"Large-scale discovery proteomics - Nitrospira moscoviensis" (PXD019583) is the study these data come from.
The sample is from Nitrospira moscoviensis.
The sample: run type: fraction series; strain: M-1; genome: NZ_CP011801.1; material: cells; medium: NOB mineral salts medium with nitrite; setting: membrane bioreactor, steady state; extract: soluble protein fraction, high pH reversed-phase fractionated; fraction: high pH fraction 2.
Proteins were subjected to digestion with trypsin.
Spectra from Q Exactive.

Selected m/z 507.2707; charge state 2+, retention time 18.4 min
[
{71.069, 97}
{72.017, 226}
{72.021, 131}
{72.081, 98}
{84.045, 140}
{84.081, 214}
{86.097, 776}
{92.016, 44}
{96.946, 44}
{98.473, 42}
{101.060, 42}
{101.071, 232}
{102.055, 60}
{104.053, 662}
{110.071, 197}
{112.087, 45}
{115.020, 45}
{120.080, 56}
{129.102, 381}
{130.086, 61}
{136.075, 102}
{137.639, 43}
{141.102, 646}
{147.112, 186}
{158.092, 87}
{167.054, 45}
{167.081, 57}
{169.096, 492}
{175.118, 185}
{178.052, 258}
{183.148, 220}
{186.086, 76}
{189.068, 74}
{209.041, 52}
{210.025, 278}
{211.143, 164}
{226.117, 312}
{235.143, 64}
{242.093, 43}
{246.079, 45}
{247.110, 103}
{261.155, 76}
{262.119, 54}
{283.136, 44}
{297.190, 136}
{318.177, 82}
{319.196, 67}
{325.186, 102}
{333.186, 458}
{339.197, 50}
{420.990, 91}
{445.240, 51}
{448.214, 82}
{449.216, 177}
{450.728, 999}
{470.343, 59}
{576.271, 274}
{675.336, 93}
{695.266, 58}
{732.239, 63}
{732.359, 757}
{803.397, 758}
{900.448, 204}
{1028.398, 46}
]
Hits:
- IPAGVQDGTR [99%]
PTMs: none
Calculated monoisotopic mass: 1012.5302 Da
Precursor mass error: -3.3 ppm
Intensity explained: 60%
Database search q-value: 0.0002
From protein: Chaperone protein DnaJ (dnaJ, A0A0K2GHP4)
Residues: 199-208
Observed mass: 1012.527 Da
Order not shown by the fragments: G8-T9
Annotated peaks:
immonium V	72.081
immonium Q-17	84.045
immonium L/I	86.097
immonium Q	101.071
immonium R-17	112.087
int PA-28	141.102
y1-17	158.092
int PA	169.096
y1	175.118
a2	183.148
b2	211.143
int PAG	226.117
int PAGV	325.186
y3	333.186
b4	339.197
y4	448.214
y9^2+	450.728
y5	576.271
y6	675.336
y7	732.359
y8	803.397
y9	900.448